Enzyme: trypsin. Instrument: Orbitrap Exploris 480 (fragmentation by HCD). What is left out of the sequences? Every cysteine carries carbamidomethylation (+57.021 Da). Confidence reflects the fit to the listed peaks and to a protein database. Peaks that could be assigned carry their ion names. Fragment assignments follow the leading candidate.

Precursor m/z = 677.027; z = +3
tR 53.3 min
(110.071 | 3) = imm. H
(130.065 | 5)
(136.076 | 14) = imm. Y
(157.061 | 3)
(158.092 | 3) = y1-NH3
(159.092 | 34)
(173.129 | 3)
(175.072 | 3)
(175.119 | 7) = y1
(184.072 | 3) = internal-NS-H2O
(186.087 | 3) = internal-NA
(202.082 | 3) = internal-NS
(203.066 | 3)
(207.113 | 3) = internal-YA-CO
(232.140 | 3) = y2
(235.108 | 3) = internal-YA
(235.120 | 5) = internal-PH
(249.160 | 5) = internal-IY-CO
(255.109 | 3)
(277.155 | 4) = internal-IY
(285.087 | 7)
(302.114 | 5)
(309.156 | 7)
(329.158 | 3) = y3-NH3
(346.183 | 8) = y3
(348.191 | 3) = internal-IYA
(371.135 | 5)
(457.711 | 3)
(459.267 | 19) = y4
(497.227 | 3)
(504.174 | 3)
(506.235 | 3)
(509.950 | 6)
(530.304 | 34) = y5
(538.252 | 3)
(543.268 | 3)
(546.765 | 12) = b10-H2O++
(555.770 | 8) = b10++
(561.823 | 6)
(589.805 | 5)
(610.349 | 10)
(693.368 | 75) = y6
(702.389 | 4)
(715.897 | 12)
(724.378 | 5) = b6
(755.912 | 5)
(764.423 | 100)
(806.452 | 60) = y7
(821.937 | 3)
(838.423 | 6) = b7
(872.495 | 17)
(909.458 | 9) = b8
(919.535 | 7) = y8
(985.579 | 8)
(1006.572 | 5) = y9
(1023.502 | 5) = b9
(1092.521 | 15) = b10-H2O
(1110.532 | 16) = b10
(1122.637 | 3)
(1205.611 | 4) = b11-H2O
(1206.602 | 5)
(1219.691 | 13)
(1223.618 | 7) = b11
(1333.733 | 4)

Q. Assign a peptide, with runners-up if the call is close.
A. VPHYNLNANSIIYALNGR
Posterior probability: 0.99

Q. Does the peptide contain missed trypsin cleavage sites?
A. None present.

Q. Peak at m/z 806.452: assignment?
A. The annotation at m/z 806.452 is y7, which stands for the last 7 residues (IYALNGR), charge 1+.